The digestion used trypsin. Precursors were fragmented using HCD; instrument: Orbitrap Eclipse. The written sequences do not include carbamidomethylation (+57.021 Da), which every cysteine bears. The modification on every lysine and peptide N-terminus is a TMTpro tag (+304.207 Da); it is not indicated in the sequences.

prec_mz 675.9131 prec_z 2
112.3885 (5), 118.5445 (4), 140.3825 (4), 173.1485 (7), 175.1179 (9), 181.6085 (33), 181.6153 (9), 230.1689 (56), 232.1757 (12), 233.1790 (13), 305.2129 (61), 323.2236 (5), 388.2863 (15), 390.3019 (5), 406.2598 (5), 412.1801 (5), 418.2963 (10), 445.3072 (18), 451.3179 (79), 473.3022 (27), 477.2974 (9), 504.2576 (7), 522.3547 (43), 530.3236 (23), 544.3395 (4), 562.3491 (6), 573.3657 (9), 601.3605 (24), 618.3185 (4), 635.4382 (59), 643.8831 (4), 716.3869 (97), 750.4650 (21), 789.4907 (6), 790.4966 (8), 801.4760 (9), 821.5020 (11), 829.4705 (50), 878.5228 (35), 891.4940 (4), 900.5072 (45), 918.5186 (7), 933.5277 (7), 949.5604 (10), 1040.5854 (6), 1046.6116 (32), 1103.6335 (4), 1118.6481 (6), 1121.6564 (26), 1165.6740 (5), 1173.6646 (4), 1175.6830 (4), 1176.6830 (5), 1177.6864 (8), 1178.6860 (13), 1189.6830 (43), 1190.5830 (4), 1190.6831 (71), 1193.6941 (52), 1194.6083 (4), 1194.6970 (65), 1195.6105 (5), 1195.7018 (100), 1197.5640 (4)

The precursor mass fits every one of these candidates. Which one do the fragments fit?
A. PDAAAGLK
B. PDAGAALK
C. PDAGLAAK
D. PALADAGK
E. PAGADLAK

PAGADLAK, listed as E. The matched b and y ions number 3 for A, 5 for B, 5 for C, 5 for D and 13 for E.

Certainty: confident
Assignments: 305.2129 whole tag, 445.3072 a(2), 451.3179 y(1), 473.3022 b(2), 522.3547 y(2), 530.3236 b(3), 573.3657 a(4), 601.3605 b(4), 635.4382 y(3), 716.3869 b(5), 750.4650 y(4), 801.4760 a(6), 821.5020 y(5), 829.4705 b(6), 878.5228 y(6), 900.5072 b(7), 949.5604 y(7)